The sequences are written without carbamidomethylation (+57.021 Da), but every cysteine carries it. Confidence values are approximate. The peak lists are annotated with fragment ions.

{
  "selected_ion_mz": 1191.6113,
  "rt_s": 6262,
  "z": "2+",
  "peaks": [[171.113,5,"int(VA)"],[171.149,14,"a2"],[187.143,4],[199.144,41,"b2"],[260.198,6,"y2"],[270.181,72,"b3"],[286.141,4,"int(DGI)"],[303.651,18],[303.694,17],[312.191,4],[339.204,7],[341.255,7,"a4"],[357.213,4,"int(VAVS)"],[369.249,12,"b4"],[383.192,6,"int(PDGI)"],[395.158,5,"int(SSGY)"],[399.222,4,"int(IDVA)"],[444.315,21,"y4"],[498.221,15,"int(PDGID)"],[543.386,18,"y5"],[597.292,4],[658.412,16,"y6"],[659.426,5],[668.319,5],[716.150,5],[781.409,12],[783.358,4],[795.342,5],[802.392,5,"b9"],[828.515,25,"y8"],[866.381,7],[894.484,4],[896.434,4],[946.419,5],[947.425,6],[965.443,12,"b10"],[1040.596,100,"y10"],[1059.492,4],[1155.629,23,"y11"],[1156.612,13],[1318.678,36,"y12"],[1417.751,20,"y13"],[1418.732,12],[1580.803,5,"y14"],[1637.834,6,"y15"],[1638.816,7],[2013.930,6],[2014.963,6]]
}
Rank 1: VVAVSDSSGYVYDPDGIDVALLK
Match confidence: 99%
Formula: C107H168N24O37 | Intensity explained: 75% | From protein: Glutamate dehydrogenase (gdhA, A0AAX1K488) | Protein positions: 259-281 | Taxon: Streptococcus mutans | Neutral mass: 2381.208 Da | Stretches of unproven order: S5-S8, P14-D15, G16-I17, A20-L21, L22-K23

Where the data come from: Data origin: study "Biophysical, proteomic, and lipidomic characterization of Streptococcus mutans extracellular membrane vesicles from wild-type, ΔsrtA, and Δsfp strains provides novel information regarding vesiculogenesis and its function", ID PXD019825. The sample was taken from Streptococcus mutans serotype C. Recorded for this sample: material: cytoplasmic membrane; medium: Terleckyj defined medium; genotype: wild type. Cleavage enzyme: trypsin. Data acquired on Q Exactive HF.